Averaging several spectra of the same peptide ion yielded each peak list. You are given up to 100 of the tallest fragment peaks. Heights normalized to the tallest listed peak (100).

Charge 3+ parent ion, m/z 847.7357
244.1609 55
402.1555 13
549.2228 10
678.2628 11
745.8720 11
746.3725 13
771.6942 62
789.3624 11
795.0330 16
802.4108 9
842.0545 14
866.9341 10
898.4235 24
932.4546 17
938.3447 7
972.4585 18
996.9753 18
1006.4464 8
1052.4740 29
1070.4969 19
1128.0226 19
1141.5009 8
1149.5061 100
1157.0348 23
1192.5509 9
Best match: SAQDFEMELHEAELAVRPEDPK, strong, 90%
Mods: none
Matched intensity: 64%
Bond coverage: 9 of 21
Order not fixed by the main ion series: S1-A2, H10-D20, P21-K22
Identified fragments:
244.1609  y2
402.1555  b4
549.2228  b5
678.2628  b6
745.8720  y13^2+
746.3725  y13^2+ isotope
795.0330  y20^3+
802.4108  y14^2+
842.0545  precursor-NH3^3+
866.9341  y15^2+
932.4546  y16^2+
938.3447  b8
996.9753  y17^2+
1070.4969  y18^2+
1128.0226  y19^2+
1149.5061  b20^2+

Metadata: The sample originates from Zea mays. Fragment ions were generated by CID.